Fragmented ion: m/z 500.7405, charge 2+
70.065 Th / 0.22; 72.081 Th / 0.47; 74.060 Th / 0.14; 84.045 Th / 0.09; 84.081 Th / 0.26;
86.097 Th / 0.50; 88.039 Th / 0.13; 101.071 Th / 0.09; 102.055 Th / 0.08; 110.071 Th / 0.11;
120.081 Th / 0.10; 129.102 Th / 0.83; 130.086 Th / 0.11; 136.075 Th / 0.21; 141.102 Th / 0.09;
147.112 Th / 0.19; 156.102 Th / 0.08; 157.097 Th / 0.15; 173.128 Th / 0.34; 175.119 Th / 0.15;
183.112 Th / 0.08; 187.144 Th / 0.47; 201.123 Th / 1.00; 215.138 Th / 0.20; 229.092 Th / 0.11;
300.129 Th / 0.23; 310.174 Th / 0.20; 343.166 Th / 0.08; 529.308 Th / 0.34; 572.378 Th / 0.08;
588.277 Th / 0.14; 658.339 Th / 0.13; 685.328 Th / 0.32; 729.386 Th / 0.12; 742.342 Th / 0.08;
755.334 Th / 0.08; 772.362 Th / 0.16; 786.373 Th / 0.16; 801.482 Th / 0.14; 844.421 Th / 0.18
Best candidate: DINNAYYK
Estimated confidence: 98%
PTMs: none; Formula: C45H65N11O15; Mass error: +0.3 ppm; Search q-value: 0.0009; Source protein: J domain-containing protein (MEDL_1319, A0A8S3PPS7)
Marked peaks: a2 (201.123), y1-H2O (129.102), immonium L/I (86.097), immonium K-NH3 (84.081), internal-NNA (300.129), immonium Y (136.075), y2 (310.174), y1 (147.112), y6 (772.362), a1 (88.039), y1-NH3 (130.086), y6-NH3 (755.334), b3 (343.166)

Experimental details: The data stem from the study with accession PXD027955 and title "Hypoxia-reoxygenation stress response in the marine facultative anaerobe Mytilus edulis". Taxonomy: Mytilus edulis. The sample: material: digestive gland mitochondria; extract: phosphoprotein enrichment; treatment: hypoxia-reoxygenation (10 min anoxia, 15 min reoxygenation). The proteins underwent trypsin digestion. Data were collected on Q Exactive.